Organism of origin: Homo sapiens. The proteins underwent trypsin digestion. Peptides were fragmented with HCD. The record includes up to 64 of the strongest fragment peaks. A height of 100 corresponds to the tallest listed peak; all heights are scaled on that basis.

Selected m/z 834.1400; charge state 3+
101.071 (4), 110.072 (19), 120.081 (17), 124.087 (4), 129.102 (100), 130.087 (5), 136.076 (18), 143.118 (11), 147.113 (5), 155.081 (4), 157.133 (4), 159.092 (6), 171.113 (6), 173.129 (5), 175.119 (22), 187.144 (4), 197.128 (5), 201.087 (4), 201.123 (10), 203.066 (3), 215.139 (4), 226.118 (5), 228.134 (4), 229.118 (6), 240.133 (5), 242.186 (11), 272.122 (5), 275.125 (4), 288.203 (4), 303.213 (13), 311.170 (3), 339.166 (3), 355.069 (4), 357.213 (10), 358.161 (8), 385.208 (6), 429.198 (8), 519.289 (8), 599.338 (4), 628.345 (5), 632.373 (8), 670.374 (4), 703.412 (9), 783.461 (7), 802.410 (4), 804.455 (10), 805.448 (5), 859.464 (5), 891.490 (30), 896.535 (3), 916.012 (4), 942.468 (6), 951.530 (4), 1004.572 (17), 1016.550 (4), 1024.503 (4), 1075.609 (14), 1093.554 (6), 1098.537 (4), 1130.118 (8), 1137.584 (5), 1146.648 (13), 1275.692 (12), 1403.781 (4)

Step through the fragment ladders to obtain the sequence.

The 3+ precursor at m/z 834.1400 corresponds to a neutral mass of 2499.398 Da.

y ladder, starting at 19.018 for water plus a proton, read from the C-terminus:
y1 175.119: +156.101 = R
y2 303.213: +128.094 = K
y4 519.289: +216.076 = a gap, perhaps D + T, or E + S
y5 632.373: +113.084 = L/I
y6 703.412: +71.039 = A
y7 804.455: +101.043 = T
y8 891.490: +87.035 = S
y9 1004.572: +113.082 = L/I
y10 1075.609: +71.037 = A
y11 1146.648: +71.039 = A
y12 1275.692: +129.044 = E
y13 1403.781: +128.089 = K
Remaining mass between the last y ion and MH+: 1096.62 = an unread stretch

b ladder (N-terminus first), start = proton (1.007):
b2 242.186: +241.179 = a gap, perhaps K + L/I
b3 357.213: +115.027 = D
b5 599.338: +242.125 = a gap, perhaps E + L/I, or K + N
b6 670.374: +71.036 = A
b7 783.461: +113.087 = L/I
b8 896.535: +113.074 = L/I

From b 896.535, y 1403.781 and the neutral mass: 201.10 = an unread stretch

Partial sequence: (241.179 Da)D(242.125 Da)ALL(201.10 Da)KEAALSTAL(216.076 Da)KR. L is written for L/I.

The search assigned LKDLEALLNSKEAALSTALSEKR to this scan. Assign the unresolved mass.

Gap 241.179 -> LK (241.179)
Gap 242.125 -> LE (242.127)
Gap 201.10 -> NS (201.075)
Gap 216.076 -> SE (216.075)
Whole peptide: calculated 2499.391 Da, measured 2499.398.

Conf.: very strong
Labelled peaks:
- 891.490: y8
- 175.119: y1
- 1004.572: y9
- 1075.609: y10
- 1146.648: y11
- 303.213: y2
- 1275.692: y12
- 242.186: b2
- 804.455: y7
- 357.213: b3
- 703.412: y6
- 632.373: y5
- 358.161: int DLE
- 429.198: int DLEA
- 1130.118: y21++
- 519.289: y4
- 783.461: b7
- 385.208: int EAAL
- 272.122: int EAA
- 805.448: b15++
- 859.464: y16++
- 599.338: b5
- 670.374: b6
- 951.530: y18++
- 916.012: y17++
- 1403.781: y13
- 896.535: b8